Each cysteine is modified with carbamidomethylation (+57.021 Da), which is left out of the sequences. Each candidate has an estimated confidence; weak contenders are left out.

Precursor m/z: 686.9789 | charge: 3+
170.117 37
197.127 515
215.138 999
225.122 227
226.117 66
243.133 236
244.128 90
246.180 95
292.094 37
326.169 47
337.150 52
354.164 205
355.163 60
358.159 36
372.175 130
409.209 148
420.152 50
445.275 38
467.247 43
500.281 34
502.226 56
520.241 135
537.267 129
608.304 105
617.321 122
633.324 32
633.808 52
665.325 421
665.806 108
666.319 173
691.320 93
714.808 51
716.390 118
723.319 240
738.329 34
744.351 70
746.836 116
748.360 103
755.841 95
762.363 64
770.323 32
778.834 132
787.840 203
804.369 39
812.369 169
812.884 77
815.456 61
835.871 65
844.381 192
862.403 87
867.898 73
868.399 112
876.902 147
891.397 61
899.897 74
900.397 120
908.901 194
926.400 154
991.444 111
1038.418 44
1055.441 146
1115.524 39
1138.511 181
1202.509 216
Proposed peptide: EIELEDKFENM[+15.9949]GAQM[+31.9898]VK (90%)
Modified residues: oxidation on M11 and dioxidation on M15 | Formula: C86H139N21O33S2 | Theoretical neutral mass: 2057.9286 Da | Precursor mass error: -6.6 ppm | Bonds covered: 13 of 16 | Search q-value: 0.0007
Labelled peaks: 215.138 a2 | 225.122 b2-18 | 243.133 b2 | 244.128 int DK | 246.180 y2 | 292.094 int QM[+31.9898] | 354.164 b3-18 | 358.159 int LED | 372.175 b3 | 409.209 y3 | 420.152 int GAQM[+31.9898] | 467.247 b4-18 | 520.241 y4-17 | 537.267 y4 | 608.304 y5 | 633.808 y11-64^2 | 665.325 y6 | 665.806 y11^2 | 691.320 y12-64^2 | 714.808 y12-17^2 | 723.319 y12^2 | 748.360 y7-64 | 755.841 y13-64^2 | 778.834 y13-18^2 | 787.840 y13^2 | 835.871 y14-17^2 | 844.381 y14^2 | 862.403 y8-64 | 876.902 y15-64^2 | 899.897 y15-18^2 | 900.397 y15-17^2 | 908.901 y15^2 | 926.400 y8 | 991.444 y9-64 | 1038.418 y9-17 | 1055.441 y9 | 1115.524 b9-18 | 1138.511 y10-64 | 1202.509 y10

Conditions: For digestion, trypsin was used. These are HCD spectra acquired on Orbitrap Fusion Lumos.